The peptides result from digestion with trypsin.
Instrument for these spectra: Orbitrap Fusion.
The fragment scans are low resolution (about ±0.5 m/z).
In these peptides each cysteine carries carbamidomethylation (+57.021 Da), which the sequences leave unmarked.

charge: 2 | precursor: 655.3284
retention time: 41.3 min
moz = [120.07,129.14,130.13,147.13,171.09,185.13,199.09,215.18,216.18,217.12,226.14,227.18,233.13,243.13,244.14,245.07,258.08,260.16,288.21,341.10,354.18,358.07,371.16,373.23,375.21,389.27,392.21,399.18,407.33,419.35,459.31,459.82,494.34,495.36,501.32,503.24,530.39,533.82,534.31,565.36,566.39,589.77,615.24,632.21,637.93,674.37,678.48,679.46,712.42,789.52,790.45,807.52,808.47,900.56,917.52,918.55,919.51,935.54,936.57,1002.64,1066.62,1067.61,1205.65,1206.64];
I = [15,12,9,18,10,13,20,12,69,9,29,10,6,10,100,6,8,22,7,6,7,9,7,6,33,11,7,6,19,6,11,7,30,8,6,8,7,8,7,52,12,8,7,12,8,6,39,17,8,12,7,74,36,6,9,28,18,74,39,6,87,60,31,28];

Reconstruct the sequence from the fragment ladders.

Converting the precursor at m/z 655.3284 (2+) to neutral mass gives 1308.642 Da.

The y ions, taken from the C-terminus, build up from water plus a proton (19.018):
y1 147.13: +128.11 = K/Q
y2 260.16: +113.03 = L/I
y3 407.33: +147.17 = F
y4 494.34: +87.01 = S
y5 565.36: +71.02 = A
y6 678.48: +113.12 = L/I
y7 807.52: +129.04 = E
y8 935.54: +128.02 = K/Q
y9 1066.62: +131.08 = M
Last y ion to whole peptide (MH+): 243.03 = possibly D + K/Q, or E + N, or G + W, or R + S (order not shown)

b ladder as read from the N-terminus, with a proton (1.007) as the base:
b2 244.14: +243.13 = possibly D + K/Q, or E + N, or G + W, or R + S (order not shown)
b3 375.21: +131.07 = M
b4 503.24: +128.03 = K/Q
b5 632.21: +128.97 = E

Combined: <gap 243.13>M(K/Q)ELASFL(K/Q). These steps give only the mass of each gap. Each L may be isoleucine.

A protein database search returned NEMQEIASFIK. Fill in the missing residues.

243.13 = NE (calculated 243.086)
Peptide mass: 1308.638 Da (calculated).

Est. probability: 0.99
Fragment annotation:
120.07,immonium F
129.14,y1-H2O
147.13,y1
216.18,a2
226.14,b2-H2O
243.13,y2-NH3
244.14,b2
260.16,y2
358.07,b3-NH3
375.21,b3
389.27,y3-H2O
407.33,y3
459.31,y8-H2O^2+
494.34,y4
495.36,y4 isotope
503.24,b4
533.82,y9^2+
565.36,y5
566.39,y5 isotope
615.24,b5-NH3
632.21,b5
678.48,y6
679.46,y6 isotope
789.52,y7-H2O
807.52,y7
808.47,y7 isotope
917.52,y8-H2O
918.55,y8-NH3
919.51,y8-NH3 isotope
935.54,y8
936.57,y8 isotope
1066.62,y9
1067.61,y9 isotope